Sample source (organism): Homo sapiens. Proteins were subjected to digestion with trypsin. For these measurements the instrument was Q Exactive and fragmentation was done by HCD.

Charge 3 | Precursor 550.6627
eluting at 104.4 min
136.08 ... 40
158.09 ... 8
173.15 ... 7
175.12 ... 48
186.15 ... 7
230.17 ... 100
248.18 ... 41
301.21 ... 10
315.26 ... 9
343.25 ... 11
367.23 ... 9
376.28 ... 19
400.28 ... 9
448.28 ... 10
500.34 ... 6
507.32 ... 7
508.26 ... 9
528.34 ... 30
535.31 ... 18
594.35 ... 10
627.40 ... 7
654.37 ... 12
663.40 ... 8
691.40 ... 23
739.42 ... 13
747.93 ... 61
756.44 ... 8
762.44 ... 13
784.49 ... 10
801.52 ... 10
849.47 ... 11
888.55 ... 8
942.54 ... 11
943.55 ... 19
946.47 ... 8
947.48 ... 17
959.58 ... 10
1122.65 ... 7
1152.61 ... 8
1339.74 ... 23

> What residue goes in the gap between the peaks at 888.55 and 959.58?
Taking the difference yields 71.03, in agreement with alanine (A), residue mass 71.04.

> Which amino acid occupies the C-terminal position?
It is arginine (R).

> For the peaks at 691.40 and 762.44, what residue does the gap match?
Difference 71.04, in line with alanine (A) (residue mass 71.04).

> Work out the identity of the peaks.
imm(Y)	136.08
y1-NH3	158.09
y1	175.12
intact tag	230.17
a1	315.26
b1	343.25
b2	400.28
a3	500.34
b3	528.34
internal-PTAK[TMT6plex]	627.40
y10++	654.37
a4	663.40
b4	691.40
b5	762.44
y5-NH3	784.49
y5	801.52
b6	849.47
y6	888.55
y7	959.58
y8	1122.65

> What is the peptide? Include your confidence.
[TMT6plex]-LGQYASPTAK[TMT6plex]R 0.99

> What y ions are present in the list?
y1, y5, y6, y7, y8 and y10.

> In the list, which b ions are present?
b1, b2, b3, b4, b5 and b6.

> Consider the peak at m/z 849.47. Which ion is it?
m/z 849.47 is due to b6, that is, the first 6 residues (LGQYAS), charge 1+.